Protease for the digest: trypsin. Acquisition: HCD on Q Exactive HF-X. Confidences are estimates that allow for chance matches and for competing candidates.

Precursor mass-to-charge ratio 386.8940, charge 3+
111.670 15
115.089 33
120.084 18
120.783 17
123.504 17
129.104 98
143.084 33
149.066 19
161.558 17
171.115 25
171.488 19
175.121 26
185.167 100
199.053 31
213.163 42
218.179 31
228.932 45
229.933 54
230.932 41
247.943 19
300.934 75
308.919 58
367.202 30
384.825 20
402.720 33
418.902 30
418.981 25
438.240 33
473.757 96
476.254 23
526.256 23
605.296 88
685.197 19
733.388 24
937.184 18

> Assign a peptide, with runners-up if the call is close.
IVAAAKEEATR 99%

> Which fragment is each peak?
175.121,y1
476.254,y4
605.296,y5
733.388,y6
367.202,y6 2+
402.720,y7 2+
438.240,y8 2+
473.757,y9 2+
213.163,b2
185.167,a2

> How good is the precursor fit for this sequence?
The m/z calculates to 386.8874, so the error is +17.0 ppm.

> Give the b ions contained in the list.
b2.

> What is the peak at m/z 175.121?
The peak at m/z 175.121 comes from y1, that is, the last residue (R), charge 1+.